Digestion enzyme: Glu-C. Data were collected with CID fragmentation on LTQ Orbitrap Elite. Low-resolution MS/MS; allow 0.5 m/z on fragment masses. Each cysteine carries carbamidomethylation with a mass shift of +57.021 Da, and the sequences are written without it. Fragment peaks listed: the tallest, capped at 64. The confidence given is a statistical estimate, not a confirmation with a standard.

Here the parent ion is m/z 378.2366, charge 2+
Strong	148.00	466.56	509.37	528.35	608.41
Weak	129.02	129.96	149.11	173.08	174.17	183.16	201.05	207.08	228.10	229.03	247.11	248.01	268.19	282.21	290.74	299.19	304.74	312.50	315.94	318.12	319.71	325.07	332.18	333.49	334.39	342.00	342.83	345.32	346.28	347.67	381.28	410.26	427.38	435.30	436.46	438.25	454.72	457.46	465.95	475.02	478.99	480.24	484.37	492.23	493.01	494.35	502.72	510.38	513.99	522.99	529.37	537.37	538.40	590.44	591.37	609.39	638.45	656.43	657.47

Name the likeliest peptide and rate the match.
1) VKAPLVE, firm

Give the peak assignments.
148.00: y1; 228.10: b2; 247.11: y2; 282.21: b3-NH3; 299.19: b3; 304.74: b6(2+); 319.71: y6-H2O(2+); 492.23: b5-NH3; 509.37: b5; 528.35: y5; 529.37: y5 M+1; 590.44: b6-H2O; 591.37: b6-NH3; 608.41: b6; 609.39: b6 M+1; 638.45: y6-H2O; 656.43: y6; 657.47: y6 M+1

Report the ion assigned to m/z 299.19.
That peak, m/z 299.19, is b3: the first 3 residues (VKA), charge 1+.